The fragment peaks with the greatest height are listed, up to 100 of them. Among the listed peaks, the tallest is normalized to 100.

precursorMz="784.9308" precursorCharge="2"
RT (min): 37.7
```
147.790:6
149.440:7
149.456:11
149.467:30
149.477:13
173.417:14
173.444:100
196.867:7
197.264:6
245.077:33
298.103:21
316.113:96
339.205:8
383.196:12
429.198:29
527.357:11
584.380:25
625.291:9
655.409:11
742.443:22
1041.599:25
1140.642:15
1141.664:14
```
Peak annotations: 527.357 [y5], 584.380 [y6], 655.409 [y7], 742.443 [y8], 1041.599 [y11], 1140.642 [y12], 245.077 [b2], 316.113 [b3], 429.198 [b4], 298.103 [b3-H2O], 625.291 [b6-H2O], 339.205 [int(AGPL)]
Sequence: [Acetyl]-SDALVDALSAGPLAVK (0.85); other (0.15)
Mods: acetylation on the N-terminus
Elemental formula: C69H117N17O24
Error: +0.8 ppm
From protein: Cell wall protein cwp22 (cwp22, Q183E7)
Organism: Clostridioides difficile
Neutral mass: 1567.847 Da

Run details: The sample was taken from Clostridioides difficile 630. Conditions of this sample: strain: 630; material: cell lysate; extract: RNA-bait pull-down eluate (streptavidin beads). Digestion of the proteins employed trypsin. MS instrument: Orbitrap Fusion | fragmentation: HCD.